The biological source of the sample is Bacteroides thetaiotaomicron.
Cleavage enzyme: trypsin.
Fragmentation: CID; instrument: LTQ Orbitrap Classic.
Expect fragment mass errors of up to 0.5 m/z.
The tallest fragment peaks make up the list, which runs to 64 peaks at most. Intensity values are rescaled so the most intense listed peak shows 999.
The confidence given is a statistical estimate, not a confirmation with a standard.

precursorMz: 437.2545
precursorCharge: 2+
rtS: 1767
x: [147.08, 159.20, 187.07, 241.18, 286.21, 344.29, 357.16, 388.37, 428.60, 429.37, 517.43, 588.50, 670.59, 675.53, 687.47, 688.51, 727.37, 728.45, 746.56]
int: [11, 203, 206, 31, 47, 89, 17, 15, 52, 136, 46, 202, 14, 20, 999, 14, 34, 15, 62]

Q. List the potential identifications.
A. SVVAELQK
P(correct): 0.99

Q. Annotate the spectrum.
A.
147.08,y1
159.20,a2
187.07,b2
286.21,b3
344.29,y6++
357.16,b4
388.37,y3
517.43,y4
588.50,y5
687.47,y6
688.51,y6 M+1
727.37,b7
728.45,b7 M+1

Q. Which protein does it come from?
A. Transcriptional regulator (asnC_2, A0A0P0F8W2), residues 82 to 89.

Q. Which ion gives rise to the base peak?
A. m/z 687.47 is identified as y6, representing the last 6 residues (VAELQK), charge 1+.

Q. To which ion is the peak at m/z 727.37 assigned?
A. mz=727.37; ion=b7; description=the first 7 residues (SVVAELQ), charge 1+